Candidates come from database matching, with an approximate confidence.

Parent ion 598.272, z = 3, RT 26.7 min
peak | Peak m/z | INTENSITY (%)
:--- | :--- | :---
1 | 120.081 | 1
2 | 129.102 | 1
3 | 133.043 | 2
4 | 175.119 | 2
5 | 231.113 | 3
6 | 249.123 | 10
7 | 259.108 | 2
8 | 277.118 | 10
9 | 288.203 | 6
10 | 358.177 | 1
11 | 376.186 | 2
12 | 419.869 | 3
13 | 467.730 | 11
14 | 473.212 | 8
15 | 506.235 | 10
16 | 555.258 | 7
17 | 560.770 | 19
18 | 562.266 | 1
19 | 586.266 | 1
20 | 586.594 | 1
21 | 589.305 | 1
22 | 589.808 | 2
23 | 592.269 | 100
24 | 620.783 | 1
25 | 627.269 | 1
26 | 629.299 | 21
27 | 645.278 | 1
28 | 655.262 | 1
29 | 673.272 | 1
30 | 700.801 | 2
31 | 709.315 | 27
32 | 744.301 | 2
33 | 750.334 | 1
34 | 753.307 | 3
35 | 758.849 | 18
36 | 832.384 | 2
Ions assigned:
m/z 175.119: y1
m/z 288.203: y2
m/z 467.730: y8²⁺
m/z 560.770: y9²⁺
m/z 629.299: y10²⁺
m/z 709.315: y11²⁺
m/z 473.212: y11³⁺
m/z 758.849: y12²⁺
m/z 506.235: y12³⁺
m/z 832.384: y13²⁺
m/z 555.258: y13³⁺
m/z 277.118: b2
m/z 376.186: b3
m/z 673.272: b5
m/z 753.307: b12²⁺
m/z 620.783: y10-NH3²⁺
m/z 700.801: y11-NH3²⁺
m/z 750.334: y12-NH3²⁺
m/z 259.108: b2-H2O
m/z 358.177: b3-H2O
m/z 655.262: b5-H2O
m/z 744.301: b12-H2O²⁺
m/z 249.123: a2
m/z 645.278: a5
m/z 592.269: prec-H2O³⁺
m/z 120.081: Imm-F
m/z 133.043: Imm-C(cam)
Proposed sequence: EFVC(cam)HWGGC(cam)SRELR
Match confidence: confident, 99%
Modifications: carbamidomethylation on C4 and carbamidomethylation on C9; Molecular formula: C76H113N25O22S2; Calculated monoisotopic mass: 1791.7933 Da; Explained intensity: 95%; Cleavages seen: 8 of 13; Precursor neutral mass: 1791.794 Da; Residues whose order the peaks leave open: G7-E12

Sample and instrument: Experimental condition: run type: standard. The fragmentation method was HCD. These are synthetic peptides, not a digest.